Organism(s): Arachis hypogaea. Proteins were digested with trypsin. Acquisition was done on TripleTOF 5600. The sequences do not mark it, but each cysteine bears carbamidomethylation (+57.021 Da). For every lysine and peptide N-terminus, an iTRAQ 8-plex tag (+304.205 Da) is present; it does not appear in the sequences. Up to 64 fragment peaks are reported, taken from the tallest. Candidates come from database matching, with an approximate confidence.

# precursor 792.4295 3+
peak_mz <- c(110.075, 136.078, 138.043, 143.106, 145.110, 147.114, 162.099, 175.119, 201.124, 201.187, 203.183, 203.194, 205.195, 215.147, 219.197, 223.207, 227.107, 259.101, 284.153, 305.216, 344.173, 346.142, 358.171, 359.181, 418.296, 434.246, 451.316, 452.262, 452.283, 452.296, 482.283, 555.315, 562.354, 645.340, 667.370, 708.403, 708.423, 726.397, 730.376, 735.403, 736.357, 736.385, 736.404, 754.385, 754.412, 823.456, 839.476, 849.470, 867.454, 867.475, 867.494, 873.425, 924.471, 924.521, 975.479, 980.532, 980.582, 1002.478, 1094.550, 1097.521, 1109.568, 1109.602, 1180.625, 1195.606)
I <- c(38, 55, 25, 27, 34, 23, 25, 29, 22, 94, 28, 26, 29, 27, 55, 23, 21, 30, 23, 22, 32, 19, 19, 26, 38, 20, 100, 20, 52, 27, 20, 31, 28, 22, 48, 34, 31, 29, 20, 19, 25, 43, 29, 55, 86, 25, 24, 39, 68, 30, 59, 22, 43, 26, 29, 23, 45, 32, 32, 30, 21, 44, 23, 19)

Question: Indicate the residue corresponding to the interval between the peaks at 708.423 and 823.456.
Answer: For a gap of 115.033, the match is aspartate (D), with residue mass 115.027.

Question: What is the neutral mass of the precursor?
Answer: 2374.267 Da. Working: subtract the proton mass 1.00728 from the m/z, then multiply by 3.

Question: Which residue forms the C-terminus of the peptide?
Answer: The residue is lysine (K).

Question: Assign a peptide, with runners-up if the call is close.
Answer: FTNSLLEATGLTDEQK, probability 99%

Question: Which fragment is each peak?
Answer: y_1 (451.32), y_3 (708.42), y_4 (823.46), b_1 (452.28), b_3 (667.37), b_4 (754.41), b_5 (867.49), b_6 (980.58), b_7 (1109.60), y_2-NH3 (562.35), b_4-H2O (736.39), b_5-H2O (849.47), cleaved tag (305.22)

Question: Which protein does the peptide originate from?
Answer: Phytochrome (phyB, A0A109NWZ2), residues 937 to 952.

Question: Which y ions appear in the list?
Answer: y1, y3 and y4.